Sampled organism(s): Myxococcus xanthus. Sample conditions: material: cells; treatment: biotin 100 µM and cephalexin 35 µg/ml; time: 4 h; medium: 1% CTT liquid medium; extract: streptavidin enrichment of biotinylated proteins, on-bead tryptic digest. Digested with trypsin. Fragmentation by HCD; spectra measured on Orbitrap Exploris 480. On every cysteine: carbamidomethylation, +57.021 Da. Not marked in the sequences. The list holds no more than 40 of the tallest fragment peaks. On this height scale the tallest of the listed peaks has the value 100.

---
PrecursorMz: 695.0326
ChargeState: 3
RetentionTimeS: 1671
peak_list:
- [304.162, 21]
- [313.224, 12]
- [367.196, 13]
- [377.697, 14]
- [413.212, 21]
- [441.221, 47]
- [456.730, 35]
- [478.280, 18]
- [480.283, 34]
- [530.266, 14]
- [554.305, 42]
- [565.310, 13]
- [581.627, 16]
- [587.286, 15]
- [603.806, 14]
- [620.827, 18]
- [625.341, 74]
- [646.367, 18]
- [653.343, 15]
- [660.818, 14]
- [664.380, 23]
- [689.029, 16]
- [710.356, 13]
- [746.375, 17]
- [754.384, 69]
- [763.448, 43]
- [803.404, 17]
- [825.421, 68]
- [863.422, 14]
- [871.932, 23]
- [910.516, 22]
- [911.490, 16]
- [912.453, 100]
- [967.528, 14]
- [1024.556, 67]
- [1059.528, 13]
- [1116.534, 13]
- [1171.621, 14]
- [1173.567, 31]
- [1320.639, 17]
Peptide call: IGAVHSVVFGGFSAEALHER
Match probability: 90%
Not ruled out: none in contention
Modifications: none
Precursor error: +5.4 ppm
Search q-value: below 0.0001
Order not shown by the fragments: I1-V4, E19-R20
Fragment assignments: y2 at 304.162, y6²⁺ at 377.697, y7²⁺ at 413.212, y3 at 441.221, y8²⁺ at 456.730, b5 at 478.280, y9²⁺ at 530.266, y4 at 554.305, b6 at 565.310, y11²⁺ at 587.286, b13-H2O²⁺ at 620.827, y5 at 625.341, b7-H2O at 646.367, y12²⁺ at 660.818, b7 at 664.380, precursor-H2O³⁺ at 689.029, y13²⁺ at 710.356, y6 at 754.384, b8 at 763.448, y15²⁺ at 803.404, y7 at 825.421, y16-NH3²⁺ at 863.422, y16²⁺ at 871.932, b9 at 910.516, y8 at 912.453, b10 at 967.528, b11 at 1024.556, y9 at 1059.528, y10 at 1116.534, b12 at 1171.621, y11 at 1173.567, y12 at 1320.639